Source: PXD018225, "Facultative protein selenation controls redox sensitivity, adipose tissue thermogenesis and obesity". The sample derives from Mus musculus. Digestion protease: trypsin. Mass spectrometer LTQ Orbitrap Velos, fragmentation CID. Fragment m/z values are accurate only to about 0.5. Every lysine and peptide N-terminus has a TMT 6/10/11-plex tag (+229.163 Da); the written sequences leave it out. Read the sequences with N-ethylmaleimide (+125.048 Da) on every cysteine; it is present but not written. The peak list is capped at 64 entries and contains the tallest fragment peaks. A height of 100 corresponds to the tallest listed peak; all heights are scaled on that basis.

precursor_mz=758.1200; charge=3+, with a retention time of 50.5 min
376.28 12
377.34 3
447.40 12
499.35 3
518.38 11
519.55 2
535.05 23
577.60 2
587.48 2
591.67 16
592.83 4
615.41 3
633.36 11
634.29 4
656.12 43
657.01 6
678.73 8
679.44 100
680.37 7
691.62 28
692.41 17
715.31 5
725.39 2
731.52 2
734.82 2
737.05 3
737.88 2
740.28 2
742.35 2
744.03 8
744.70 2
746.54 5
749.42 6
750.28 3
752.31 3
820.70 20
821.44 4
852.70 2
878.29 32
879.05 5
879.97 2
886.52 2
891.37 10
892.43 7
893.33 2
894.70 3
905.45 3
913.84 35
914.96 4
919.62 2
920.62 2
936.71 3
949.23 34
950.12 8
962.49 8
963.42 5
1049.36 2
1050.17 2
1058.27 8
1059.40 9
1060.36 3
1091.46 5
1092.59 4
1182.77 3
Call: KPVLTAIEAEEDAAK, probability 99%
PTMs: only the fixed ones; Theoretical neutral mass: 2271.3294 Da; Mass error: +3.8 ppm; Matched intensity: 56%; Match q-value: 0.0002; From protein: Isoform 2 of Protein sel-1 homolog 1 (Sel1l, Q9Z2G6-2); Protein's organism: Mus musculus; Residues whose order the peaks leave open: P2-T5
Assigned peaks: 376.28 -> y1; 377.34 -> y1 M+1; 447.40 -> y2; 499.35 -> b5^2; 518.38 -> y3; 519.55 -> y3 M+1; 535.05 -> b6^2; 587.48 -> b1; 591.67 -> b7^2; 615.41 -> y4-H2O; 633.36 -> y4; 634.29 -> y4 M+1; 656.12 -> b8^2; 691.62 -> b9^2; 820.70 -> b11^2; 878.29 -> b12^2; 891.37 -> y6; 892.43 -> y6 M+1; 913.84 -> b13^2; 949.23 -> b14^2; 962.49 -> y7; 963.42 -> y7 M+1; 1091.46 -> y8; 1092.59 -> y8 M+1